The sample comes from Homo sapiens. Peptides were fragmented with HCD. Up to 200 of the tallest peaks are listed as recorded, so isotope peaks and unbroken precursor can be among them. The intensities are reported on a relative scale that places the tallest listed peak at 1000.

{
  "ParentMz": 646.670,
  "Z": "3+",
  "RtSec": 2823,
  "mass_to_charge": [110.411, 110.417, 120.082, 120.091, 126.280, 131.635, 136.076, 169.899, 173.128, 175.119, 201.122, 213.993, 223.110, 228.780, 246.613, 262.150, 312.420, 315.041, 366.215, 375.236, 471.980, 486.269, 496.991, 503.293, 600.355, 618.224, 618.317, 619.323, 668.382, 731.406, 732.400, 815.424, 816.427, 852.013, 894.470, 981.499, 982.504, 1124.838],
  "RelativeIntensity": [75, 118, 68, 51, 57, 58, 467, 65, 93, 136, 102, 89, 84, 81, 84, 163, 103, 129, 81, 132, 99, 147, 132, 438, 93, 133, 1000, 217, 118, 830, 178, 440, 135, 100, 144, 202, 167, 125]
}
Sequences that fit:
* LRTVESEAASYLDQISR [99%]
PTMs: none
Elemental formula: C82H136N24O30
Matched intensity: 71%
Bond coverage: 9 of 16
Protein match: Proteasome activator complex subunit 3 (PSME3, P61289)
Protein positions: 165-181
Protein's organism: Homo sapiens
Observed mass: 1936.988 Da
Stretches of unproven order: L1-E7
Ion assignments: y5 = 618.317, y6 = 731.406, imm(Y) = 136.076, b7 = 815.424, y4 = 503.293, y5 M+1 = 619.323, y8 = 981.499, y8 M+1 = 982.504, y2 = 262.150, y4-17 = 486.269, y7 = 894.470, y1 = 175.119, b7 M+1 = 816.427, y3 = 375.236, b6-18 = 668.382, TV internal = 201.122, TV-28 internal = 173.128